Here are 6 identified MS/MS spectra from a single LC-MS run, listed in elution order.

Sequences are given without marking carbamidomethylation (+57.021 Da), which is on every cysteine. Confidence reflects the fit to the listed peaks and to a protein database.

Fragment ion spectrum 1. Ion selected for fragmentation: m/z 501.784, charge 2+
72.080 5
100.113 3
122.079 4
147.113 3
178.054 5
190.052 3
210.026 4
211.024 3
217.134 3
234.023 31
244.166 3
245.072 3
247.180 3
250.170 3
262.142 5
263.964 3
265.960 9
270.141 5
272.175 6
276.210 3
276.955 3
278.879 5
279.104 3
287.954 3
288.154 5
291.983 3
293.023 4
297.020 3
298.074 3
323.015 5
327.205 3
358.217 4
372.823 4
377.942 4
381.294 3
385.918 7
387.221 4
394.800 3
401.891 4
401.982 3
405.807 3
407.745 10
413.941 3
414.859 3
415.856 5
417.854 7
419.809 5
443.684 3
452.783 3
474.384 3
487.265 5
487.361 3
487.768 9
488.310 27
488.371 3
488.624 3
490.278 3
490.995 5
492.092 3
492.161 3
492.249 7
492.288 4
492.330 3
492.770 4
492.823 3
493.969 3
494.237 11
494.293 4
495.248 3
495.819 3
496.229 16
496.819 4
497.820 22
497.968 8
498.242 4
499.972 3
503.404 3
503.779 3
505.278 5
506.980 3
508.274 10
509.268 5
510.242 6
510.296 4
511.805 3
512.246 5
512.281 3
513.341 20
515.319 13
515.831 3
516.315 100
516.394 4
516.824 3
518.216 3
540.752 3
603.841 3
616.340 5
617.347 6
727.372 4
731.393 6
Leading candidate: TSVVSKEPR [0.90]
Mods: none
Matched intensity: 8%
Precursor neutral mass: 1001.553 Da
Peak annotations:
407.745  y7++
272.175  y2
731.393  b7
288.154  b3
270.141  b3-H2O
72.080  V immonium
616.340  y5
492.770  parent-H2O++
387.221  b4
512.281  y4-NH3

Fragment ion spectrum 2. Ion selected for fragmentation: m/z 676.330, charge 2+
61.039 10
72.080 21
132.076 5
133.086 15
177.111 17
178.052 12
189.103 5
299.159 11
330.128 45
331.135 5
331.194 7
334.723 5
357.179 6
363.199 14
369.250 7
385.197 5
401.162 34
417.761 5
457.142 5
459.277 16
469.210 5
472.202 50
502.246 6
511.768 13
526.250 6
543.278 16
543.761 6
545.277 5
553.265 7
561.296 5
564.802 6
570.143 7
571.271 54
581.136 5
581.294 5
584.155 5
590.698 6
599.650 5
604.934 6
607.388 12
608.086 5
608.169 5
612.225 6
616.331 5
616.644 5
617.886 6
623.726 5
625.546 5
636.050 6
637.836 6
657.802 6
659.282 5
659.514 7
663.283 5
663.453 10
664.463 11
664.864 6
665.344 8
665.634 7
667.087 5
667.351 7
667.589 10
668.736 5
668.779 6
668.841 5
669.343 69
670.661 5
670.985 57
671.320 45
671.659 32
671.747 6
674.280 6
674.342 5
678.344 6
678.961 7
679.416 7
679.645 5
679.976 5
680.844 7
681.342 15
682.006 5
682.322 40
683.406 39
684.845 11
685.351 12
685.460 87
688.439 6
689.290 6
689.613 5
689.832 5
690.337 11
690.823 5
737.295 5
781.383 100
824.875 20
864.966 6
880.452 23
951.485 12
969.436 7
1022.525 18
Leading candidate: DDVAAVPDDVHAK [0.90]
Mods: none
Matched intensity: 30%
Precursor neutral mass: 1350.645 Da
Peak annotations:
781.383  y7
571.271  b6
472.202  b5
330.128  b3
401.162  b4
880.452  y8
72.080  V immonium
1022.525  y10
543.278  a6
511.768  y10++
951.485  y9
553.265  b6-H2O
561.296  y11++

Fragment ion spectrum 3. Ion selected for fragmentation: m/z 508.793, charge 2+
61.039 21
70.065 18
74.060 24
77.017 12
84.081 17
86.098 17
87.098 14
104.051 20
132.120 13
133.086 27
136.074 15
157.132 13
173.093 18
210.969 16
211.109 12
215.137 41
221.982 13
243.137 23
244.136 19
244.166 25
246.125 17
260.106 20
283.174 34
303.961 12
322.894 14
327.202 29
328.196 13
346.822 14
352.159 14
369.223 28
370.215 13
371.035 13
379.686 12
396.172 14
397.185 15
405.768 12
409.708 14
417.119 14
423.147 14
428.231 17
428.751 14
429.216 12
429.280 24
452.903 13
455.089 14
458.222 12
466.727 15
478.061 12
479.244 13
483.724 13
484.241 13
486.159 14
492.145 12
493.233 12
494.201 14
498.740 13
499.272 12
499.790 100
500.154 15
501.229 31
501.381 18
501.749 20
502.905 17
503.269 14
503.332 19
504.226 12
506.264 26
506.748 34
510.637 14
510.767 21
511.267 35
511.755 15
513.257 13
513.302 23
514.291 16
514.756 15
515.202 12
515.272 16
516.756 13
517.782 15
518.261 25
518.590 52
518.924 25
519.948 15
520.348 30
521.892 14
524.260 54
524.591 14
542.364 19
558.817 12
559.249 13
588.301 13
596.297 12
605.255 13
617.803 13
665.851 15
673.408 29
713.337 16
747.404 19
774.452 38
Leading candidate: ELTMLGKPK [0.95]
Mods: none
Matched intensity: 22%
Precursor neutral mass: 1015.571 Da
Peak annotations:
499.790  parent-H2O++
215.137  a2
774.452  y7
673.408  y6
244.166  y2
429.280  y4
74.060  T immonium
243.137  b2
104.051  M immonium
542.364  y5
70.065  P immonium
86.098  L/I immonium
84.081  K-NH3 immonium
588.301  b5

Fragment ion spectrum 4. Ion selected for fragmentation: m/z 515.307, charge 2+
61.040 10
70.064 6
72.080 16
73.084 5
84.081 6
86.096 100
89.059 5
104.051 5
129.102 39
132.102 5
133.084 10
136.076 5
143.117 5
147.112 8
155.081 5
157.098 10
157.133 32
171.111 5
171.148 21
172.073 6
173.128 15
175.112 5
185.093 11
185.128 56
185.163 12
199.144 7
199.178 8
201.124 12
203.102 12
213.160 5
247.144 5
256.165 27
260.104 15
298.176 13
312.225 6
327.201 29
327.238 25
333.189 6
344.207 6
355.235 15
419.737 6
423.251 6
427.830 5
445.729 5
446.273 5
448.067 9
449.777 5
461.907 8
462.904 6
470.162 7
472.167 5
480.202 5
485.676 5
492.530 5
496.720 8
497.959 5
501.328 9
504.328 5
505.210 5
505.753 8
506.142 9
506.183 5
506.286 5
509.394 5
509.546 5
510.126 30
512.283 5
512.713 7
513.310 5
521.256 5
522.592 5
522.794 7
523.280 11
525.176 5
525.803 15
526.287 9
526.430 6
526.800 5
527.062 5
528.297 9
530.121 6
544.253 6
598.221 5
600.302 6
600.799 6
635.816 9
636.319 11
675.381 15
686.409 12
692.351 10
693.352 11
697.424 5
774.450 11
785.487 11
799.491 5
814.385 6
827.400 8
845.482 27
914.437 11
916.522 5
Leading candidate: LAAVTGAIWK [0.99]
Mods: none
Matched intensity: 39%
Precursor neutral mass: 1028.599 Da
Peak annotations:
86.096  L/I immonium
185.128  b2
129.102  y1-H2O
157.133  a2
256.165  b3
845.482  y8
327.238  a4
72.080  V immonium
355.235  b4
675.381  y6
774.450  y7
147.112  y1
333.189  y2
423.251  y8++
84.081  K-NH3 immonium
697.424  b8
446.273  y3
513.310  b6
916.522  y9

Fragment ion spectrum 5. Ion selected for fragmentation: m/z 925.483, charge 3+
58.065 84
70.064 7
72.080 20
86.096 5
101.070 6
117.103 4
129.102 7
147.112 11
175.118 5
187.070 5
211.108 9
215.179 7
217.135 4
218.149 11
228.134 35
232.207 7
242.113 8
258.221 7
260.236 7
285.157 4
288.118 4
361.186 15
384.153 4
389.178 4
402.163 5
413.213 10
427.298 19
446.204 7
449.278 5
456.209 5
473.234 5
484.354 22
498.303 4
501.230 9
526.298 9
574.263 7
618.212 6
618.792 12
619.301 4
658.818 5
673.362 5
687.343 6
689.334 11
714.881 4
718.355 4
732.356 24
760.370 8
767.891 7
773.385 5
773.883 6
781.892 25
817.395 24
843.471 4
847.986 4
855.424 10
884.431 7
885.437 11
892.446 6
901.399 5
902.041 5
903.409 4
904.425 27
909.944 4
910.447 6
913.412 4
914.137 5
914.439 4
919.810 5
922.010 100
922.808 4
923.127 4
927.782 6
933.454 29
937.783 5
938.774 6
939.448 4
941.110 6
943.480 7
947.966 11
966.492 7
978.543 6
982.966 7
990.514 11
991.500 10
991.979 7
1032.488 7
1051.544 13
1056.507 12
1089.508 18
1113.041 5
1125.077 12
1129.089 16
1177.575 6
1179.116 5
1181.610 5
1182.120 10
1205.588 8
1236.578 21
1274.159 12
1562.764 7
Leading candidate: VQGQLFGILTTTAQEGGHYDGVEIIK [0.90]
Mods: none
Matched intensity: 20%
Precursor neutral mass: 2773.427 Da
Peak annotations:
228.134  b2
72.080  V immonium
1051.544  y20++
1125.077  y21++
1274.159  y24++
147.112  y1
413.213  b4
1182.120  y22++ 13C
211.108  b2-NH3
526.298  b5
966.492  y18++
129.102  y1-H2O
101.070  Q immonium
910.447  y17++ 13C
1181.610  y22++
673.362  b6
86.096  L/I immonium
919.810  parent-NH3+++
658.818  y12++
498.303  a5
843.471  b8
285.157  b3
909.944  y17++

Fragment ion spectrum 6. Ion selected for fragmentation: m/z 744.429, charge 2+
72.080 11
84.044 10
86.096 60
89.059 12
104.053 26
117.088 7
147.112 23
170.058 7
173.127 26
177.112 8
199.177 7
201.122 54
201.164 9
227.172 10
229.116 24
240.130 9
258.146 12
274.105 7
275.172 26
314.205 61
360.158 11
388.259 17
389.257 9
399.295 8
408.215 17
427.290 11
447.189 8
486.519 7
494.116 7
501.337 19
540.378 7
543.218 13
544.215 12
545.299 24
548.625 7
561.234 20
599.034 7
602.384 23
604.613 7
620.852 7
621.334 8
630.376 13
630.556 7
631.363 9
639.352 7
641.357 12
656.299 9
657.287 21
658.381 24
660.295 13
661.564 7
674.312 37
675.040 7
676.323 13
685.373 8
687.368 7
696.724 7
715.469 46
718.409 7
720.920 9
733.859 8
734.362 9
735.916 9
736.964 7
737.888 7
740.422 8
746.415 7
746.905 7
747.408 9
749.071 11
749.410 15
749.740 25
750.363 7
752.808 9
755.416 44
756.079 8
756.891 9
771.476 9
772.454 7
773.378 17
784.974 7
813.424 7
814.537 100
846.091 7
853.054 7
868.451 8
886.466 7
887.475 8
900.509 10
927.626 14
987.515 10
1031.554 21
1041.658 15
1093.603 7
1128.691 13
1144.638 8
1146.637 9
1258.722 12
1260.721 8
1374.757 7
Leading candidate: LDMSNIVLTLIQK [0.99]
Mods: none
Matched intensity: 52%
Precursor neutral mass: 1486.843 Da
Peak annotations:
814.537  y7
314.205  int. VLT
86.096  L/I immonium
201.122  a2
715.469  y6
674.312  b6
104.053  M immonium
275.172  y2
229.116  b2
602.384  y5
147.112  y1
657.287  b6-NH3
561.234  b5
501.337  y4
773.378  b7
388.259  y3
1041.658  y9
927.626  y8
543.218  b5-H2O
1128.691  y10
630.376  y11++
258.146  y2-NH3
427.290  int. IVLT
72.080  V immonium
360.158  b3
84.044  Q-NH3 immonium
987.515  b9
735.916  parent-NH3++
656.299  b6-H2O
447.189  b4
868.451  b8-H2O
1374.757  y12
886.466  b8

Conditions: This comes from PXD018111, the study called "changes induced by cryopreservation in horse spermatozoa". Sample origin: Equus caballus. The study examines how cryopreservation changes the proteome of stallion spermatozoa. It uses a split-sample design: each ejaculate was divided into a fresh aliquot and a frozen-thawed aliquot. Samples were pooled per stallion before LC-MS/MS proteomics. Recorded for this sample: material: spermatozoa; method: UHPLC-Q-TOF MS/MS, positive mode. The peptides result from digestion with trypsin. Peptide fragmentation: CID.